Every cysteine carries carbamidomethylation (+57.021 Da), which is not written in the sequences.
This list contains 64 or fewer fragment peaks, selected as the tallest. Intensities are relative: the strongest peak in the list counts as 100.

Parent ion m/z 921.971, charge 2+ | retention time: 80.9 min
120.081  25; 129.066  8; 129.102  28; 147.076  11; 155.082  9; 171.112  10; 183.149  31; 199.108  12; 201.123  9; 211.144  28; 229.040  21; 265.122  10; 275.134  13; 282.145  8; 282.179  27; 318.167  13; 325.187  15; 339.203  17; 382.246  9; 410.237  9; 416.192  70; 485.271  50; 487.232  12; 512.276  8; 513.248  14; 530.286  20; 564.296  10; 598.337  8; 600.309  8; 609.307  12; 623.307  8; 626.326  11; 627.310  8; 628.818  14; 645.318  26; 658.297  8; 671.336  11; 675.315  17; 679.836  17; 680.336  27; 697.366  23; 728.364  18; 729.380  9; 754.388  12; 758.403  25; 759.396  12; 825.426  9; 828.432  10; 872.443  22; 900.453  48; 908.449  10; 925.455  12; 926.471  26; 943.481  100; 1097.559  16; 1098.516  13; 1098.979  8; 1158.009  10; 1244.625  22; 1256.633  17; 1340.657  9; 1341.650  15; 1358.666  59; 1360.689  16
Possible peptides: {"KSQSVDINAPGFNPLAGAG": "99%"}
PTMs: none
Elemental formula: C80H127N23O27
Monoisotopic mass: 1841.9272 Da
Cleavages seen: 11 of 18
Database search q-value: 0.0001
Measured neutral mass: 1841.927 Da
Order taken from the database: K1-V5, P10-G11, A16-G17, A18-G19
Fragment matches:
120.081  25 F immonium; 129.066  8 y2-H2O; 129.102  28 unknown; 147.076  11 y2; 155.082  9 int(PG); 171.112  10 unknown; 183.149  31 int(PL-CO); 199.108  12 b2-NH3; 201.123  9 unknown; 211.144  28 int(PL); 229.040  21 unknown; 265.122  10 unknown; 275.134  13 y4; 282.145  8 unknown; 282.179  27 int(PLA); 318.167  13 unknown; 325.187  15 int(NPL); 339.203  17 int(PLAG); 382.246  9 unknown; 410.237  9 int(PLAGA); 416.192  70 int(PGFN); 485.271  50 y6; 487.232  12 unknown; 512.276  8 b5-H2O; 513.248  14 unknown; 530.286  20 b5; 564.296  10 unknown; 598.337  8 unknown; 600.309  8 unknown; 609.307  12 unknown; 623.307  8 unknown; 626.326  11 int(PGFNPL); 627.310  8 b6-H2O; 628.818  14 unknown; 645.318  26 b6; 658.297  8 unknown; 671.336  11 unknown; 675.315  17 unknown; 679.836  17 b13 2+; 680.336  27 b13 2+ isotope; 697.366  23 unknown; 728.364  18 b14 2+; 729.380  9 unknown; 754.388  12 unknown; 758.403  25 b7; 759.396  12 unknown; 825.426  9 unknown; 828.432  10 unknown; 872.443  22 b8; 900.453  48 y10; 908.449  10 unknown; 925.455  12 unknown; 926.471  26 unknown; 943.481  100 b9; 1097.559  16 b11; 1098.516  13 unknown; 1098.979  8 unknown; 1158.009  10 unknown; 1244.625  22 b12; 1256.633  17 unknown; 1340.657  9 b13-H2O; 1341.650  15 b13-NH3; 1358.666  59 b13; 1360.689  16 unknown

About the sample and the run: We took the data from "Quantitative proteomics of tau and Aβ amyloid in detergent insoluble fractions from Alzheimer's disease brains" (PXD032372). The sample was sourced from Homo sapiens. Recorded for this sample: material: frontal cortex; clinical group: Alzheimer's disease. The peptides come from proteins digested with Lys-N. Instrument used: Orbitrap Eclipse. Fragmentation used: HCD.